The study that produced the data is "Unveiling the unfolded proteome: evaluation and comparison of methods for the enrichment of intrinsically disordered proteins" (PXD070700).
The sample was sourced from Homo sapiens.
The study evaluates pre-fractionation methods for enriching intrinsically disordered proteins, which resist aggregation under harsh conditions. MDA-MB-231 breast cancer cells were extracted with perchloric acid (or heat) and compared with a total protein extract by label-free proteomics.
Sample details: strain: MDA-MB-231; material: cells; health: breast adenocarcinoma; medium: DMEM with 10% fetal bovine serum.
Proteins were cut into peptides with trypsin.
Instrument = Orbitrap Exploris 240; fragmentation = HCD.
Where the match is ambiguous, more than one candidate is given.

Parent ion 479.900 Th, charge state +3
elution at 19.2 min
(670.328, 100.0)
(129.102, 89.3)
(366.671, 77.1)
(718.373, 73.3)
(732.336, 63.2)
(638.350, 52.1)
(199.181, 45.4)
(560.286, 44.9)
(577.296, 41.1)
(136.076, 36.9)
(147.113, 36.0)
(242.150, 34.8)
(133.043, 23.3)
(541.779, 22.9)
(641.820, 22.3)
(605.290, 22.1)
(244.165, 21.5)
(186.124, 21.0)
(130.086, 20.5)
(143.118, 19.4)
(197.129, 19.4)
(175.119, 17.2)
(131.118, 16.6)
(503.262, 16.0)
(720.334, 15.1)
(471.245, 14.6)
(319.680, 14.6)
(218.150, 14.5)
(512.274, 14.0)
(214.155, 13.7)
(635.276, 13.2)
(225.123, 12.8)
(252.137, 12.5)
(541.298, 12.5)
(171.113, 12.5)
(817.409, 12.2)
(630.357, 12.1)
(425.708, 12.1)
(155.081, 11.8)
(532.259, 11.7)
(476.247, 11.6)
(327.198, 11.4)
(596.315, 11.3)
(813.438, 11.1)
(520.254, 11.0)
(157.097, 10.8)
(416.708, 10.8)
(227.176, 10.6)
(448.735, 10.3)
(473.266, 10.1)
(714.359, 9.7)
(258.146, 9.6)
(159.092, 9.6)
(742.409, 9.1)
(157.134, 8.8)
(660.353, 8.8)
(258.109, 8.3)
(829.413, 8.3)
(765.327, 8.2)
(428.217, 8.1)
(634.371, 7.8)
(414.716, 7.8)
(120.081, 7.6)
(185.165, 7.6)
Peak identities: 129.102 (y1-H2O), 130.086 (y1-NH3), 133.043 (a1), 136.076 (Imm-Y), 147.113 (y1), 252.137 (y4(2+)), 258.146 (y2-NH3), 503.262 (y4), 560.286 (y5), 765.327 (b6)
Proposed sequence: C[Carbamidomethyl]PYKDTLGPMQK
Conf.: 90%
Mods: carbamidomethylation on C1 | Calculated monoisotopic mass: 1436.6792 Da | Share of listed intensity explained: 22% | Backbone bonds with an ion: 4 of 11 | Protein: Eukaryotic translation initiation factor 3 subunit G (EIF3G, O75821) | Position in protein: 169-180